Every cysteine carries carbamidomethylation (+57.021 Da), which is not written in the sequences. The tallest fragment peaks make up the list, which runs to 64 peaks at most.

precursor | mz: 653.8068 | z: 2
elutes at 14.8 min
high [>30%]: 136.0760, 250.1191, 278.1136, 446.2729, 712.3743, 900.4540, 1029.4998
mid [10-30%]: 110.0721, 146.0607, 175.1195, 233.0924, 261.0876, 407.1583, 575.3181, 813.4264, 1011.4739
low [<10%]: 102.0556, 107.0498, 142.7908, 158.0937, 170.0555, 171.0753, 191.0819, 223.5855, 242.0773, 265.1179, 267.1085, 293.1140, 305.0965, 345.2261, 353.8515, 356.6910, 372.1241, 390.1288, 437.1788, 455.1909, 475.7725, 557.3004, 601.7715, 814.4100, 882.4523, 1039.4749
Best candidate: NYESTHETGIR 0.99
Modified residues: none; Error: +3.1 ppm; Share of listed intensity explained: 86%; Bonds covered: 8 of 10; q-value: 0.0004; Protein's organism: Sordaria macrospora; Observed mass: 1305.599 Da; Order taken from the database: N1-Y2, G9-I10
Annotation: 102.0556 Imm-E, 110.0721 Imm-H, 136.0760 Imm-Y, 158.0937 y_1-NH3, 175.1195 y_1, 250.1191 a_2, 261.0876 b_2-NH3, 265.1179 YE-CO internal, 267.1085 HE internal, 278.1136 b_2, 293.1140 YE internal, 345.2261 y_3, 356.6910 y_6^2+, 390.1288 b_3-NH3, 407.1583 b_3, 446.2729 y_4, 455.1909 ESTH internal, 557.3004 y_5-H2O, 575.3181 y_5, 712.3743 y_6, 813.4264 y_7, 882.4523 y_8-H2O, 900.4540 y_8, 1029.4998 y_9

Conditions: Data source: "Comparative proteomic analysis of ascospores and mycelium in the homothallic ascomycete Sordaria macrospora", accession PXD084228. The sample analysed here came from Sordaria macrospora. Conditions of this sample: genotype: wild type; medium: SWG medium. The proteins were cleaved with trypsin. These are HCD spectra acquired on Q Exactive HF.